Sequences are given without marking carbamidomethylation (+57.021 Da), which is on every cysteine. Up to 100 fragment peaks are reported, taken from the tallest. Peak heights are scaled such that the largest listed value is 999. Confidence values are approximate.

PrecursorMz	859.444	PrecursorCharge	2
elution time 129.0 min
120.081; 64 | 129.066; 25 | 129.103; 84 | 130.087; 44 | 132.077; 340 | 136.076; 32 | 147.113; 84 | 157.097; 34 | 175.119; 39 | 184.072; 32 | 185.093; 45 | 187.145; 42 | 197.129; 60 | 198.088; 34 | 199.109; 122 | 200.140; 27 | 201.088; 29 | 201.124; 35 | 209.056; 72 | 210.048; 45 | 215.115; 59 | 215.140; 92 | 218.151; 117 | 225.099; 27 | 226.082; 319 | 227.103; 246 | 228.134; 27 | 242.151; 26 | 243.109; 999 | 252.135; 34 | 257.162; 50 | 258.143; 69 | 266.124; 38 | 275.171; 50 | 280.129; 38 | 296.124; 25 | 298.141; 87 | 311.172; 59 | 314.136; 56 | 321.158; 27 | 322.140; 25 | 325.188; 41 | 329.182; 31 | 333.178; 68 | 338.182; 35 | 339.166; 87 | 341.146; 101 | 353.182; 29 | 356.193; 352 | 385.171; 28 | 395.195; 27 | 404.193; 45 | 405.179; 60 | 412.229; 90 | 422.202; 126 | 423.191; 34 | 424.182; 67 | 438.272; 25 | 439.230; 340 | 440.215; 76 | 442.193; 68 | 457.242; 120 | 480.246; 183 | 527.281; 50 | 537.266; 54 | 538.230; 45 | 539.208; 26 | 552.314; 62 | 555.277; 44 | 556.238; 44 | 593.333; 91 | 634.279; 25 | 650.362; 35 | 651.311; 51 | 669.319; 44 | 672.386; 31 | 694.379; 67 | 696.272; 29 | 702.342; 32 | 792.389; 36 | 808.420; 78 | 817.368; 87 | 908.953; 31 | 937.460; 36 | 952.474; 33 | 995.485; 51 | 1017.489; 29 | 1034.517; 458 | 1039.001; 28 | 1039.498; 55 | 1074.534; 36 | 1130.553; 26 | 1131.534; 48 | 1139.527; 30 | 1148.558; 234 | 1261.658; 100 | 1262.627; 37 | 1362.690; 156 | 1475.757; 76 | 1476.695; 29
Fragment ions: 147.113 (y1); 218.151 (y2); 333.178 (y3); 480.246 (y4); 593.333 (y5); 694.379 (y6); 808.420 (y7); 937.460 (y8); 1034.517 (y9); 1148.558 (y10); 1362.690 (y12); 243.109 (b2); 356.193 (b3); 457.242 (b4); 129.103 (y1-H2O); 130.087 (y1-NH3); 200.140 (y2-H2O); 201.124 (y2-NH3); 1017.489 (y9-NH3); 1130.553 (y10-H2O); 1131.534 (y10-NH3); 225.099 (b2-H2O); 226.082 (b2-NH3); 338.182 (b3-H2O); 339.166 (b3-NH3); 439.230 (b4-H2O); 440.215 (b4-NH3); 552.314 (b5-H2O); 215.115 (a2); 187.145 (LT-CO internal); 197.129 (LT-H2O internal); 199.109 (PE-CO internal); 215.140 (LT internal); 227.103 (PE internal); 228.134 (IN internal); 242.151 (QL internal); 311.172 (TIN-H2O internal); 325.188 (INP internal); 329.182 (TIN internal); 341.146 (NPE internal); 442.193 (PENT internal); 555.277 (PENTI internal); 702.342 (PENTIF internal); 120.081 (imm(F))
Best hit: NQLTINPENTIFDAK
Certainty: high, 99%
Formula: C75H120N20O26; Matched intensity: 66%; Cleavages seen: 13 of 14; Neutral mass: 1716.873 Da

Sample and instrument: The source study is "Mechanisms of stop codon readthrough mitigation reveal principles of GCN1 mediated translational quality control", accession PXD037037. Species listed for the study: Caenorhabditis elegans and Homo sapiens. Digested with trypsin. MS2 spectra: HCD, acquired on Q Exactive HF.